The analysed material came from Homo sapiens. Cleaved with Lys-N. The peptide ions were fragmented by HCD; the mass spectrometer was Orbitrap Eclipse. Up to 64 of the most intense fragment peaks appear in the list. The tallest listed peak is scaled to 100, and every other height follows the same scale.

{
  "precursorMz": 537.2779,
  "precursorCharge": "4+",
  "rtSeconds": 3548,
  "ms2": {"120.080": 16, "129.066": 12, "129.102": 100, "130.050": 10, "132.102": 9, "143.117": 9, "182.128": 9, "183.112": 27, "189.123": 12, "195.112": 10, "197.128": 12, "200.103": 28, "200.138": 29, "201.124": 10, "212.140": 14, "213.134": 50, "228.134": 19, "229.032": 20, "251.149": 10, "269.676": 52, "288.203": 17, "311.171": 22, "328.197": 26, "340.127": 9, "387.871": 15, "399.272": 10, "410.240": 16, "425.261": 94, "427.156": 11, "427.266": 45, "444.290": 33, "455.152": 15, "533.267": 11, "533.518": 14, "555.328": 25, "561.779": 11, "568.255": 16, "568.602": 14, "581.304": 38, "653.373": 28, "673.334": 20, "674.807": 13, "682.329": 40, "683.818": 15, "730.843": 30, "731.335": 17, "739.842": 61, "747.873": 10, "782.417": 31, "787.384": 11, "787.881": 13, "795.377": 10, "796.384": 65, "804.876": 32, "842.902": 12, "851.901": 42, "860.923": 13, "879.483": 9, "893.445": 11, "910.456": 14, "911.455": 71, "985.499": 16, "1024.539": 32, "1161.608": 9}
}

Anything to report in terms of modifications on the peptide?
None.

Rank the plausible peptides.
KAQVQLDSDHLEEDIHRL (99%)

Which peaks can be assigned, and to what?
mz,ion
132.102,y1
288.203,y2
425.261,y3
213.134,y3++
269.676,y4++
653.373,y5
782.417,y6
911.455,y7
1024.539,y8
1161.608,y9
581.304,y9++
387.871,y9+++
682.329,y11++
739.842,y12++
796.384,y13++
673.334,y17+++
200.138,b2
328.197,b3
427.266,b4
555.328,b5
985.499,b9
561.779,b10++
804.876,b14++
893.445,y7-H2O
730.843,y12-H2O++
731.335,y12-NH3++
787.384,y13-H2O++
787.881,y13-NH3++
851.901,y14-NH3++
182.128,b2-H2O
183.112,b2-NH3
311.171,b3-NH3
410.240,b4-NH3
399.272,a4
200.103,int AQ
228.134,int QV
251.149,int HL
340.127,int SDH
455.152,int DSDH